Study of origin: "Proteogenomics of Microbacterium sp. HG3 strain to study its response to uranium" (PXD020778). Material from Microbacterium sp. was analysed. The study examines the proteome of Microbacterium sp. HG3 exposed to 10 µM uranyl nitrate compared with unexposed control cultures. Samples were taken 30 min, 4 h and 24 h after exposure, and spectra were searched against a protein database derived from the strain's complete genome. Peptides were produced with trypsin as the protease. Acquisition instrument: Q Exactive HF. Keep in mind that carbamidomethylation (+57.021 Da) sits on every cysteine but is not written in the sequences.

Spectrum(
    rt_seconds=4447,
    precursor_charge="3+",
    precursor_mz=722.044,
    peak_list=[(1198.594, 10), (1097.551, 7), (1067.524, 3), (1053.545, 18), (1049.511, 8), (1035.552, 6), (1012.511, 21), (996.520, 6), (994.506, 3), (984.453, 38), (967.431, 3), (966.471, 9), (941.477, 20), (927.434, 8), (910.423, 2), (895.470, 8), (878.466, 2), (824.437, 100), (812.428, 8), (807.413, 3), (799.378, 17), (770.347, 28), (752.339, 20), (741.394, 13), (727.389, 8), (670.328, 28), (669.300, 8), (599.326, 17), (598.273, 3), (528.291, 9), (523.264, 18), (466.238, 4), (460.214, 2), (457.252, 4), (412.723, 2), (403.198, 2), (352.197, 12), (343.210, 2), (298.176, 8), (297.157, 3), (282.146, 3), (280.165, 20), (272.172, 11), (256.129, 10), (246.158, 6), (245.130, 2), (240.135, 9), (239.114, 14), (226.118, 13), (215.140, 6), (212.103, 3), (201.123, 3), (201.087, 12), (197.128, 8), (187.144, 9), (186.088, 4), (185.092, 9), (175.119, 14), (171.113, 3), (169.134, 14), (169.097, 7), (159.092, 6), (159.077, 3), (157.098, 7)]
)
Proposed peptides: {"SPAFGPALAEAVGTAPQAANAPR": "very strong"}
Modified residues: none
Elemental formula: C95H150N28O30
Neutral mass: 2163.110 Da
Residues whose order the peaks leave open: S1-P2, P6-L8
Matched peaks: 157.098 (a2), 159.077 (int(GT)), 169.097 (int(PA)), 171.113 (int(AV)), 175.119 (y1), 185.092 (b2), 186.088 (int(AN)), 201.087 (int(AE)), 226.118 (int(PQ)), 256.129 (b3), 272.172 (y2), 297.157 (int(APQ)), 343.210 (y3), 403.198 (b4), 412.723 (y8^2), 457.252 (y4), 460.214 (b5), 528.291 (y5), 599.326 (y6), 727.389 (y7), 741.394 (b8), 807.413 (y8-NH3), 812.428 (b9), 824.437 (y8), 895.470 (y9), 941.477 (b10), 994.506 (b11-H2O), 996.520 (y10), 1012.511 (b11), 1053.545 (y11)
Apparently also in the isolation window: THLMDATPVTLGQEFGGYAR, 3+, precursor 722.02. Ions: 239.114 (b2), 246.158 (y2), 352.197 (b3), 466.238 (y4), 523.264 (y5), 669.300 (b6), 670.328 (y6), 770.347 (b7), 799.378 (y7), 927.434 (y8), 966.471 (b9), 984.453 (y9), 1067.524 (b10), 1198.594 (y11)